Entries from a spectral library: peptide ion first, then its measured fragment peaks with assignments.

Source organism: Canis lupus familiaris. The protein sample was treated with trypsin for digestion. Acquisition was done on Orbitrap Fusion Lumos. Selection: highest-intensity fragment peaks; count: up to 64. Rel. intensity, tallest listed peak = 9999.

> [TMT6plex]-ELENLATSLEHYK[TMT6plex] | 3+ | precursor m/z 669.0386
108.772 / 307, 110.071 / 2451 Imm-H, 122.730 / 467, 134.550 / 447, 144.376 / 483, 147.903 / 431, 153.264 / 526, 191.708 / 530, 230.170 / 2629 cleaved tag, 242.403 / 596,
243.133 / 723 int LE, 249.098 / 659 int EH-H2O, 259.032 / 640, 267.108 / 732 int EH, 338.703 / 3383 y3++, 358.196 / 872, 359.239 / 546, 376.276 / 5971 y1+, 394.219 / 1327 y4-H2O++, 403.224 / 955 y4++,
414.736 / 1382, 472.298 / 1389 b2+, 481.984 / 1423, 491.775 / 626, 500.781 / 850, 509.942 / 599, 521.995 / 1426, 526.000 / 2173, 526.287 / 929, 535.289 / 1232,
539.340 / 9999 y2+, 601.340 / 2145 b3+, 676.397 / 3947 y3+, 715.383 / 9716 b4+, 792.521 / 723, 800.471 / 831 a5+, 805.440 / 2925 y4+, 812.130 / 707, 828.467 / 4443 b5+, 899.505 / 3418 b6+,
918.525 / 1227 y5+, 1000.552 / 767 b7+, 1005.556 / 757 y6+, 1069.572 / 1257 b8-H2O+, 1087.593 / 1063 b8+, 1106.598 / 973 y7+, 1291.760 / 660, 1329.713 / 1631 b10+
Probability: 99%